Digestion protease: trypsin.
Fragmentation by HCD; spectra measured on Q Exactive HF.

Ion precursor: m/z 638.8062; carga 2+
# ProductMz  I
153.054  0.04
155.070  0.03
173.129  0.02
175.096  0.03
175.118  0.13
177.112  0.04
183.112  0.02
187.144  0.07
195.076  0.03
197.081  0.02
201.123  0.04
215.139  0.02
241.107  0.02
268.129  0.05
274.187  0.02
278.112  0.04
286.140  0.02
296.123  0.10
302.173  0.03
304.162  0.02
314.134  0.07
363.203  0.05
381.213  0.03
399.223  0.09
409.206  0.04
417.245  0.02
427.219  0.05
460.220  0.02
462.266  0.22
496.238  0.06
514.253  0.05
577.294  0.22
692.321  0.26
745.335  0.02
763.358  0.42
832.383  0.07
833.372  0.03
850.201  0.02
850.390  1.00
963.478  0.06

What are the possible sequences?
[-17.0265]-QTTLSADDSTVR [0.99]

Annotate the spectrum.
173.13  internal-LS-28
175.12  y1
183.11  internal-LS-18
187.14  internal-TL-28
195.08  b2-18
201.12  internal-LS
215.14  internal-TL
274.19  y2
286.14  a3
296.12  b3-18
302.17  internal-TLS
314.13  b3
399.22  a4
409.21  b4-18
427.22  b4
462.27  y4
496.24  b5-18
514.25  b5
577.29  y5
692.32  y6
763.36  y7
832.38  y8-18
850.39  y8
963.48  y9

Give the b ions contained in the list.
b3, b4 and b5.

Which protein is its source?
Uncharacterized protein (CHLRE_12g548900v5, A0A2K3D6B3), residues 77 to 88.